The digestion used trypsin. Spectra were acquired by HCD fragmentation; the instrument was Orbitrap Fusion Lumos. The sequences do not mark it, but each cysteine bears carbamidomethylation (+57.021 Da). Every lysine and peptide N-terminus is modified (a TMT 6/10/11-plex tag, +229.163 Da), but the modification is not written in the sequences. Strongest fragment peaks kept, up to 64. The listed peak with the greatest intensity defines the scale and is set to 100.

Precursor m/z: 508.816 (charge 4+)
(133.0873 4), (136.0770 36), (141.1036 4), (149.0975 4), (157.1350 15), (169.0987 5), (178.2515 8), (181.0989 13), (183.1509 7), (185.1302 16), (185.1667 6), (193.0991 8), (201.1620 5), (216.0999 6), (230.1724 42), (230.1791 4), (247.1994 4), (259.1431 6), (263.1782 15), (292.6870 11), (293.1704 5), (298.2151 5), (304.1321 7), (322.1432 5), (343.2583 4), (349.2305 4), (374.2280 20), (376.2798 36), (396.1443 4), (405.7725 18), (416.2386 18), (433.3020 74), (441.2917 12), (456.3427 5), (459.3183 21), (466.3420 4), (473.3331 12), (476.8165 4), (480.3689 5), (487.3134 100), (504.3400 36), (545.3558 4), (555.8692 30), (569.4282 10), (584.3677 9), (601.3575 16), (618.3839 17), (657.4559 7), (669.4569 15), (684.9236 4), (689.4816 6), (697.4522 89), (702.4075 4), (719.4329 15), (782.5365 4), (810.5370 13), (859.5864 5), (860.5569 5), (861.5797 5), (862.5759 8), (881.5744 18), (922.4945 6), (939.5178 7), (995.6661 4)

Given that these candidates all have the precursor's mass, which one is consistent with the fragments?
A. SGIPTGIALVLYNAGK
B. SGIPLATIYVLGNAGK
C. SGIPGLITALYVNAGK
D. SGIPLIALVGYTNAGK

Which one? D, SGIPLIALVGYTNAGK. Matched b and y ions stand at 7 for A, 8 for B, 7 for C and 12 for D.

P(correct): 0.99
Fragment annotation: 487.31 (b_3); 697.45 (b_5); 433.30 (y_2); 230.17 (intact tag); 376.28 (y_1); 504.34 (y_3); 136.08 (Imm-Y); 459.32 (a_3); 374.23 (b_2); 881.57 (b_7); 618.38 (y_4); 601.36 (y_4-NH3); 185.13 (internal IA); 669.46 (a_5); 719.43 (y_5); 157.14 (internal IA-CO); 810.54 (b_6); 584.37 (b_4); 939.52 (y_7); 304.13 (internal GYT-H2O); 922.49 (y_7-NH3); 216.10 (internal TN); 298.22 (internal LIA); 322.14 (internal GYT); 702.41 (y_5-NH3)